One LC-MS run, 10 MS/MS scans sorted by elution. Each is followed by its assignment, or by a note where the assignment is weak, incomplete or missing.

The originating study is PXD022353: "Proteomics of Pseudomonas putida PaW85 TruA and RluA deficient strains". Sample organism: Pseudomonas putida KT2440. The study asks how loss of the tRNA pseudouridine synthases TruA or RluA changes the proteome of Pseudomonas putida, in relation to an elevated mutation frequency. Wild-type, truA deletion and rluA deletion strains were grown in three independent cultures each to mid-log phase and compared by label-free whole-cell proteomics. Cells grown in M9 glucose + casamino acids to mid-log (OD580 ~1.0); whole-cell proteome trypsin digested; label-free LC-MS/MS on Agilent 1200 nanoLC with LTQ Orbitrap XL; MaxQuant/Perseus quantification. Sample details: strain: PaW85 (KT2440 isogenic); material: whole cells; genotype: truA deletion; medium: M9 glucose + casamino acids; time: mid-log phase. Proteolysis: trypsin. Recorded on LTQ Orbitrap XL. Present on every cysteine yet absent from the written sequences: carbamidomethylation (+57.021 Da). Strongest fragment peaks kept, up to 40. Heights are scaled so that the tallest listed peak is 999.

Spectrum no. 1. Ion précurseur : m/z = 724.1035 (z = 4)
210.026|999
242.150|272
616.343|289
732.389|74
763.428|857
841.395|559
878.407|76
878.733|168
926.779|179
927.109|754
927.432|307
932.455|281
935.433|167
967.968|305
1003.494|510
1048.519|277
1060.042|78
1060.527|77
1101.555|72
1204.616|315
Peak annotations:
mz,ion
732.39,y6+
932.46,y16++
967.97,y17++ +A
1003.49,y18++ +A
1060.04,y19++ +L
841.40,y22+++ +DCQ
926.78,y25+++ +GAQ
242.15,b3+ +LGA
927.11,y25+++ M+1
Proposed peptide: LGAQDCQLAAGSKVHDCYGKDVITER at M+2 (strong, 90%)
PTMs: only the fixed ones
Theoretical neutral mass: 2890.3702 Da
Measured neutral mass: 2892.385 Da (M+2 peak)

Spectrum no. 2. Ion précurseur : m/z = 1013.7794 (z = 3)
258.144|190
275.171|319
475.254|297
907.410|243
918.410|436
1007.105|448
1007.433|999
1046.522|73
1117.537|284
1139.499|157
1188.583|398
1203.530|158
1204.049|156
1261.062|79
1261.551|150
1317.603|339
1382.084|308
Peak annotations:
mz,ion
275.17,y2+ +QK
475.25,y4+ +AE
918.41,y8+
1046.52,y9+ +K
1117.54,y10+ +A
1188.58,y11+ +A
1317.60,y12+ +E
258.14,y2-NH3+
907.41,y17-H2O++
1007.43,y19-H2O++
1007.11,p-NH3+++
Proposed peptide: MGEAQDKMNEAAEENAEAAKDQAEAEQK at M+3 (weak, 45%); or MGEAQDKMN[Deamidated]EAAEENAEAAKDQAEAEQK at M+2 (very weak, 25%); or MGEAQDKMNEAAEEN[Deamidated]AEAAKDQAEAEQK at M+2 (very weak, 20%)
Measured neutral mass: 3038.316 Da (M+3 peak)

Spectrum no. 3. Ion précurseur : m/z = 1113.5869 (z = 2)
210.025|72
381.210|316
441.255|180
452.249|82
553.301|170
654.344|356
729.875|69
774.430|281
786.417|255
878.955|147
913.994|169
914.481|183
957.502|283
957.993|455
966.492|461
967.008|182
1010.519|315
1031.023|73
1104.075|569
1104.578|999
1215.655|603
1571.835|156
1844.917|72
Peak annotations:
mz,ion
381.21,y3+ +SFK
452.25,y4+ +A
553.30,y5+ +T
654.34,y6+ +T
1010.52,y9+ +ENI
441.26,b5+
774.43,b8+ +PVH
1215.66,b13+
729.88,b15++ +EN
1571.84,b16+ +I
786.42,b16++
966.49,b20++
878.96,b18-NH3++
913.99,b19-H2O++
914.48,b19-NH3++
957.50,b20-H2O++
957.99,b20-NH3++
1031.02,b21-H2O++
1104.08,p-H2O++
1104.58,p-NH3++
Proposed peptide: VAGGRPVHGVGIDENITTASFK at M+1 (strong, 90%)
PTMs: none
Theoretical neutral mass: 2224.1600 Da
Measured neutral mass: 2225.159 Da (M+1 peak)

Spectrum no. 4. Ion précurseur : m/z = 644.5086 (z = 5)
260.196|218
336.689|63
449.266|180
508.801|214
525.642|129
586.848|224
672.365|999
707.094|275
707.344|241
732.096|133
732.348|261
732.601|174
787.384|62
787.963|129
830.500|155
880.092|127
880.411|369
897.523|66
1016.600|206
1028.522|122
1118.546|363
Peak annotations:
mz,ion
672.37,y6+
336.69,y6++
787.38,y7+ +D
1118.55,y10+ +PYA
880.09,y23+++
Proposed peptide: AGYTSVAEFHYVHHDQAGKPYADPAELSR at M+2 (weak, 60%)
Measured neutral mass: 3217.507 Da (M+2 peak)

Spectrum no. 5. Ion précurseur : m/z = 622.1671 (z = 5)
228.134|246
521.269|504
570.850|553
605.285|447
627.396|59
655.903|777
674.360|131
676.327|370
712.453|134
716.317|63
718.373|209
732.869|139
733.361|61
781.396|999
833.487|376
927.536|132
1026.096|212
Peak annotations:
mz,ion
570.85,y11++
627.40,y12++ +I
655.90,y13++ +G
927.54,y18++
833.49,y24+++
228.13,b3+ +AVG
Proposed peptide: AVGLGPLPTLHPVPGFELGIASAGIKRPGRK at M+1 (weak, 60%)
Measured neutral mass: 3105.799 Da (M+1 peak)

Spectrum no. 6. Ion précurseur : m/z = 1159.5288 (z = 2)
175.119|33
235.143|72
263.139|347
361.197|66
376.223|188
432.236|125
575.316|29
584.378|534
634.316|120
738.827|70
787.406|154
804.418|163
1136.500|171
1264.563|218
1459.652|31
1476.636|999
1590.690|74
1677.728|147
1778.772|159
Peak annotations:
mz,ion
175.12,y1+ +R
361.20,y2+ +W
432.24,y3+ +A
634.32,y5+ +AM
804.42,y7+ +GI
1136.50,y10+ +CGD
1264.56,y12+ +GA
1476.64,y14+ +PD
738.83,y14++
1590.69,y15+ +N
1677.73,y16+ +S
1778.77,y17+ +T
263.14,b2+ +VY
376.22,b3+ +L
787.41,y7-NH3+
235.14,a2+
Proposed peptide: VYLYTSNPDGACGDGIAMAWR at M+1 (very strong, 99%)
PTMs: only the fixed ones
Theoretical neutral mass: 2316.0303 Da
Measured neutral mass: 2317.043 Da (M+1 peak)

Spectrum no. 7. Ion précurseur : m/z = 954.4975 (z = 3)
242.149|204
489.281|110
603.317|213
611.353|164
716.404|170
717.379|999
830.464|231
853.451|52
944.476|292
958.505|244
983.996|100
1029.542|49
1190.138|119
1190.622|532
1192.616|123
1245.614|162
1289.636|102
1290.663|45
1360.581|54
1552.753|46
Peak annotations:
mz,ion
489.28,y4+
603.32,y5+ +N
716.40,y6+ +L
958.51,y8+ +NQ
1029.54,y9+ +A
1245.61,y11+ +DT
1552.75,y14+ +GSY
242.15,b3+ +GAL
611.35,b7+
Proposed peptide: GALQAGLPILSVSTGSYDTANQLNSLNR at M+1 (strong, 90%)
PTMs: none
Theoretical neutral mass: 2859.4726 Da
Measured neutral mass: 2860.471 Da (M+1 peak)

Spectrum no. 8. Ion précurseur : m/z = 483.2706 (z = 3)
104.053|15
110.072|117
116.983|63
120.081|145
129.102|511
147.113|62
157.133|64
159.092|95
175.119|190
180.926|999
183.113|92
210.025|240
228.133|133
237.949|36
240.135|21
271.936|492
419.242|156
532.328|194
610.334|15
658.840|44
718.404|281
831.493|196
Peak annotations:
mz,ion
175.12,y1+ +R
419.24,y3+ +LM
532.33,y4+ +L
718.40,y5+ +W
831.49,y6+ +L
610.33,y9++ +MEK
228.13,b2+ +LN
658.84,y10-NH3++
104.05,imm M
159.09,imm W
Proposed peptide: LNMEKLWLLMR at M+1 (very strong, 99%)
PTMs: none
Theoretical neutral mass: 1445.7887 Da
Measured neutral mass: 1446.790 Da (M+1 peak)

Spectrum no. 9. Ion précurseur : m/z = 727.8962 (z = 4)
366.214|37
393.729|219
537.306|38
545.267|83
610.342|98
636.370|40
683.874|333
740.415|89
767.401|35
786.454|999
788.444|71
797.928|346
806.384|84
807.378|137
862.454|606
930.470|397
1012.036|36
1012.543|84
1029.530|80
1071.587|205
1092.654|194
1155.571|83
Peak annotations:
mz,ion
786.45,y7+
393.73,y7++
1071.59,y10+ +GEV
610.34,b13++
683.87,b14++ +F
740.42,b15++ +L
797.93,b16++ +D
862.45,b17++ +E
1012.04,b20++ +IGE
1012.54,b20++ M+1
Proposed peptide: KIGLAEAAHGGTLFLDEIGEVPLAMQVK at M+1 (strong, 90%)
PTMs: none
Theoretical neutral mass: 2906.5576 Da
Measured neutral mass: 2907.556 Da (M+1 peak)

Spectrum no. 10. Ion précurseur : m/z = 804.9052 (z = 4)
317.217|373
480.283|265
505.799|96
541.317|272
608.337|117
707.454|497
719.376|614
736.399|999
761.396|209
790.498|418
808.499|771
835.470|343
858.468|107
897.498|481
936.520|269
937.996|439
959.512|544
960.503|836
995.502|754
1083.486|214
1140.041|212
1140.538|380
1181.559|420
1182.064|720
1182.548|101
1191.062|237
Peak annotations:
mz,ion
317.22,y3+ +LGK
480.28,y4+ +Y
608.34,y5+ +Q
736.40,y6+ +Q
835.47,y7+ +V
936.52,y8+ +T
707.45,b6+
808.50,b7+ +T
938.00,b16++
995.50,b17++ +D
1140.04,b19++ +CE
719.38,y6-NH3+
790.50,b7-H2O+
1181.56,b20-H2O++
1182.06,b20-NH3++
1140.54,b19++ M+1
Proposed peptide: NLRLPITIEDALQHMEDCETVQQYLGK at M+2 (strong, 90%)
PTMs: only the fixed ones
Theoretical neutral mass: 3213.5798 Da
Measured neutral mass: 3215.592 Da (M+2 peak)